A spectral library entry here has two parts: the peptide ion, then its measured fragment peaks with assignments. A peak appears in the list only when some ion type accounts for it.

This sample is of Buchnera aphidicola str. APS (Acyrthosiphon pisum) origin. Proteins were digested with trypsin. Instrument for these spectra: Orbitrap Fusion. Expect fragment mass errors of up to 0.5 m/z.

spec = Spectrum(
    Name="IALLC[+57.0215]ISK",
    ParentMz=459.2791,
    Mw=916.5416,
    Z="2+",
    peak_list={157.07: (1.000, "a(2)"), 804.48: (0.960, "y(7)"), 733.47: (0.957, "y(6)"), 185.12: (0.901, "b(2)"), 507.34: (0.669, "y(4)"), 620.38: (0.634, "y(5)"), 234.14: (0.386, "y(2)"), 805.50: (0.325, "y(7) 13C"), 734.47: (0.284, "y(6) 13C"), 347.32: (0.275, "y(3)"), 147.15: (0.262, "y(1)"), 129.12: (0.233, "y(1)-H2O"), 298.15: (0.233, "b(3)"), 367.28: (0.224, "y(6)++"), 621.39: (0.167, "y(5) 13C"), 216.20: (0.104, "y(2)-H2O"), 489.34: (0.091, "y(4)-H2O"), 508.36: (0.076, "y(4) 13C"), 602.47: (0.071, "y(5)-H2O")}
)
Reliability: confident

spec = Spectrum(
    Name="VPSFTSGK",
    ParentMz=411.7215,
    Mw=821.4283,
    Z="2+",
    peak_list={626.43: (1.000, "y(6)"), 362.34: (0.747, "y(7)++"), 291.16: (0.513, "y(3)"), 392.34: (0.386, "y(4)"), 129.20: (0.355, "y(1)-H2O"), 723.51: (0.328, "y(7)"), 169.21: (0.311, "a(2)"), 539.37: (0.290, "y(5)"), 197.12: (0.211, "b(2)"), 147.16: (0.206, "y(1)"), 627.39: (0.197, "y(6) 13C"), 204.24: (0.188, "y(2)"), 608.36: (0.180, "y(6)-H2O"), 375.26: (0.146, "y(4)-NH3"), 724.50: (0.133, "y(7) 13C"), 120.14: (0.131, "F immonium"), 374.31: (0.108, "y(4)-H2O"), 540.43: (0.077, "y(5) 13C"), 179.21: (0.076, "b(2)-H2O")}
)
Reliability: confident

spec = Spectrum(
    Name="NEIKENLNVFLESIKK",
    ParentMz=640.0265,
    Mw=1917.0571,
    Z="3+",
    peak_list={864.61: (1.000, "y(7)"), 717.47: (0.714, "y(6)"), 841.49: (0.546, "b(7)"), 129.24: (0.541, "y(1)-H2O"), 865.56: (0.514, "y(7) 13C"), 120.14: (0.508, "F immonium"), 244.17: (0.442, "b(2)"), 604.51: (0.431, "y(5)"), 147.01: (0.393, "y(1)"), 955.58: (0.383, "b(8)"), 357.13: (0.331, "b(3)"), 478.73: (0.287, "y(12)+++ or b(8)++"), 822.61: (0.275, "b(14)++"), 718.51: (0.265, "y(6) 13C"), 243.24: (0.250, "b(4)++"), 485.36: (0.230, "b(4)"), 275.25: (0.228, "y(2)"), 475.38: (0.198, "y(4)"), 539.53: (0.193, "y(9)++"), 728.50: (0.170, "b(6)"), 527.81: (0.170, "b(9)++")}
)
Reliability: confident

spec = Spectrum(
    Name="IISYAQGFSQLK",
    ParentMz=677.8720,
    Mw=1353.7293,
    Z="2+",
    peak_list={199.16: (1.000, "a(2)"), 1128.67: (0.859, "y(10)"), 878.50: (0.364, "y(8)"), 227.17: (0.263, "b(2)"), 1129.79: (0.255, "y(10) 13C"), 1041.56: (0.227, "y(9)"), 475.44: (0.215, "y(4)"), 136.05: (0.197, "Y immonium"), 129.09: (0.191, "y(1)-H2O"), 807.58: (0.163, "y(7)"), 314.21: (0.154, "b(3)"), 879.54: (0.113, "y(8) 13C"), 296.22: (0.103, "b(3)-H2O"), 147.10: (0.099, "y(1)"), 1042.55: (0.093, "y(9) 13C"), 120.18: (0.090, "F immonium"), 622.30: (0.087, "y(5)"), 789.48: (0.081, "y(7)-H2O"), 260.15: (0.078, "y(2)")}
)
Reliability: confident

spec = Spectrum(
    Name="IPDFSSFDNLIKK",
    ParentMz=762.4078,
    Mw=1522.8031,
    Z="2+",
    peak_list={706.01: (1.000, "y(12)++"), 129.10: (0.656, "y(1)-H2O"), 120.16: (0.421, "F immonium"), 275.26: (0.274, "y(2)"), 964.64: (0.261, "y(8)"), 183.17: (0.230, "a(2)"), 1051.62: (0.224, "y(9)"), 1023.64: (0.197, "b(9)"), 147.06: (0.180, "y(1)"), 1313.76: (0.166, "y(11)"), 965.64: (0.157, "y(8) 13C"), 1198.79: (0.142, "y(10)"), 1410.99: (0.142, "y(12)"), 877.63: (0.142, "y(7)")}
)
Reliability: confident